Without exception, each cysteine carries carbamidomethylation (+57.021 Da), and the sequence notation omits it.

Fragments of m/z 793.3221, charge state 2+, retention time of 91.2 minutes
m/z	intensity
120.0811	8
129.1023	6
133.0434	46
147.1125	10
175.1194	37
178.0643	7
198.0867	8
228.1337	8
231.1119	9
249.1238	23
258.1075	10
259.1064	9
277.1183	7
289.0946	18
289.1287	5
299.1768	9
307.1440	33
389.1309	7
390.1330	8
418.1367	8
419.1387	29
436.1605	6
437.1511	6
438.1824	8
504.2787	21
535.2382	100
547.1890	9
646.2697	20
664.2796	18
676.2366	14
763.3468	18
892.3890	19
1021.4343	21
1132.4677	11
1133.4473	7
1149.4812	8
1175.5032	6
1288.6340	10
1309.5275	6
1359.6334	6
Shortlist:
  EFCQQ[Deamidated]EVEPMCK, 0.99
Modifications: deamidation on Q5; Elemental formula: C65H100N16O24S3; Calculated mass: 1584.6259 Da; Precursor error: +2.4 ppm; Cleavages seen: 10 of 11; From protein: Ubiquitin thioesterase OTUB1 (OTUB1, Q96FW1)
Fragment ions:
120.0811	8	imm F
129.1023	6	y1-H2O
133.0434	46	imm C(cam)
147.1125	10	y1
175.1194	37	unassigned
178.0643	7	unassigned
198.0867	8	unassigned
228.1337	8	unassigned
231.1119	9	unassigned
249.1238	23	a2
258.1075	10	internal QQ[Deamidated]
259.1064	9	b2-H2O
277.1183	7	b2
289.0946	18	internal CQ
289.1287	5	unassigned
299.1768	9	unassigned
307.1440	33	y2
389.1309	7	internal PMC
390.1330	8	unassigned
418.1367	8	internal CQQ[Deamidated]
419.1387	29	b3-H2O
436.1605	6	unassigned
437.1511	6	b3
438.1824	8	y3
504.2787	21	unassigned
535.2382	100	y4
547.1890	9	unassigned
646.2697	20	y5-H2O
664.2796	18	y5
676.2366	14	b5-H2O
763.3468	18	y6
892.3890	19	y7
1021.4343	21	y8
1132.4677	11	y9-NH3
1133.4473	7	unassigned
1149.4812	8	y9
1175.5032	6	unassigned
1288.6340	10	unassigned
1309.5275	6	y10
1359.6334	6	unassigned

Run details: Species: Homo sapiens. The sample: strain: HEK293T; material: cells; method: Q Exactive, data-dependent MS/MS. Proteolysis was carried out with trypsin. Fragmentation mode: HCD.